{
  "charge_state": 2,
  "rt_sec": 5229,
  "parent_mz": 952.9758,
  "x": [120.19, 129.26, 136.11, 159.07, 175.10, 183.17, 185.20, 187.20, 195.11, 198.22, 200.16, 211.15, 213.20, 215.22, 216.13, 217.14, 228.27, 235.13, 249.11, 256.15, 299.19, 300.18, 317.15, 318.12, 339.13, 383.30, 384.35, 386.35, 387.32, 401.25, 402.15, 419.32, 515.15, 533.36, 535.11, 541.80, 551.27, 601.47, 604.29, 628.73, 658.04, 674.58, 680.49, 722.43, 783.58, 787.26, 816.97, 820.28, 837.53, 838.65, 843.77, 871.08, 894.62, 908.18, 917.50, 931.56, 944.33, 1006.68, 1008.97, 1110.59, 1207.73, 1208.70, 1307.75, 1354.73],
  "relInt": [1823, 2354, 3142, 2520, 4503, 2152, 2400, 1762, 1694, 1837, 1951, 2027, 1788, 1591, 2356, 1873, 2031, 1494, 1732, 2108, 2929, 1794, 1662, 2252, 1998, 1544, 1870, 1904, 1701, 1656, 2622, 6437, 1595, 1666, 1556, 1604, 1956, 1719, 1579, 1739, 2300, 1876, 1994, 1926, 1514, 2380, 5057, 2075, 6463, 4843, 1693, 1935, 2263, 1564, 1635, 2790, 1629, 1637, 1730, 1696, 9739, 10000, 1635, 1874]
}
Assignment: FSTNTFPSWPLAHPFR
Confidence in the match: fairly high
Calculated monoisotopic mass: 1903.9370 Da; Share of listed intensity explained: 31%; Cleavages seen: 7 of 15; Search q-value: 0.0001; Measured neutral mass: 1903.937 Da
Fragment assignments: 159.07 (imm(W)), 175.10 (y1), 235.13 (b2), 318.12 (b3-H2O), 401.25 (y3-H2O), 419.32 (y3), 533.36 (b5-H2O), 551.27 (b5), 604.29 (y10(2+)), 680.49 (b6-H2O), 722.43 (y6-H2O), 837.53 (y7), 944.33 (p-H2O(2+)), 1110.59 (y9), 1207.73 (y10), 1354.73 (y11)

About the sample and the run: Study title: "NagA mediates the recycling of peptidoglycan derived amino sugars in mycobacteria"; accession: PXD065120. The sample analysed here came from Mycolicibacterium smegmatis. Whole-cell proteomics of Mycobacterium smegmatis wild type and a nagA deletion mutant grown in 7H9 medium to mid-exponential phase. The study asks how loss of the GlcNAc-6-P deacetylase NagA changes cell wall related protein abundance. The sample: material: whole cells; medium: Middlebrook 7H9; time: mid-exponential phase (OD600 0.8); genotype: wild type. For digestion, trypsin was used. Acquisition was done on Orbitrap Fusion. Fragment masses are of low resolution, good to about 0.5 m/z.